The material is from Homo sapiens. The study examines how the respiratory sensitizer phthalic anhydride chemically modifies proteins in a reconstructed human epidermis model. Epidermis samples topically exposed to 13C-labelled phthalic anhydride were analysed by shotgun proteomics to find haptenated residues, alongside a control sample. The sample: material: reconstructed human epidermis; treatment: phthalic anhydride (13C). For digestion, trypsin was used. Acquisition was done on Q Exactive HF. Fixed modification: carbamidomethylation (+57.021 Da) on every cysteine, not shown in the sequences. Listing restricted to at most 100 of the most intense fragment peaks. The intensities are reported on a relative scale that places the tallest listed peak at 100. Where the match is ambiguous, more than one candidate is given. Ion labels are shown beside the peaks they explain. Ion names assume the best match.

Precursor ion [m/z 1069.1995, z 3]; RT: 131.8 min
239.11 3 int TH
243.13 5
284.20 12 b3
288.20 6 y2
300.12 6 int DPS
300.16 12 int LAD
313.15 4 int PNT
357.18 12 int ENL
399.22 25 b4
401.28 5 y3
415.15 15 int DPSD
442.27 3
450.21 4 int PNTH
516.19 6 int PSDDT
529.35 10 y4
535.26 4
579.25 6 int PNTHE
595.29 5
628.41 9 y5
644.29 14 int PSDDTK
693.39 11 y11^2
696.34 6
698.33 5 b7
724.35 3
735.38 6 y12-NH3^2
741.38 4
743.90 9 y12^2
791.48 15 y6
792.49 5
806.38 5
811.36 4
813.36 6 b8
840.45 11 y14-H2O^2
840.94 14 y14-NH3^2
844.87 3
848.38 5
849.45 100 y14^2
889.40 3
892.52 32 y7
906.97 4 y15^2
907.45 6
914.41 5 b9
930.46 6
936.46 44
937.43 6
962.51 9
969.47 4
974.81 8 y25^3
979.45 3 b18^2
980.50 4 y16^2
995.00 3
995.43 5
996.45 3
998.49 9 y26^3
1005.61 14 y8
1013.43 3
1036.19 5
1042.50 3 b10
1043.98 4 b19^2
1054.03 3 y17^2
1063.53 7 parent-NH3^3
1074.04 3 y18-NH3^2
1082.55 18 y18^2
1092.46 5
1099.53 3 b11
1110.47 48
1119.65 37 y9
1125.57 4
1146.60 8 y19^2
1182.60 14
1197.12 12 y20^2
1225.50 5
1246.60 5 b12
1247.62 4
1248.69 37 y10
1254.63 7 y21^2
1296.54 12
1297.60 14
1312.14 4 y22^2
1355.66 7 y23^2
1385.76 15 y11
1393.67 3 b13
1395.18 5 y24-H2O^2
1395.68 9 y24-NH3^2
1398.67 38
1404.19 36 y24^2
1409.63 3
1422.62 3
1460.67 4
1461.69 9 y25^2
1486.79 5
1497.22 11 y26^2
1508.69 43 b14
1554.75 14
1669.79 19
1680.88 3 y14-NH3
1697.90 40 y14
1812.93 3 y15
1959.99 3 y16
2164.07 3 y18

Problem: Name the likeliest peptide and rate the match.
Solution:
- VLADPSDDTKGFFDPNTHENLTYVQLLR (confidence 0.99)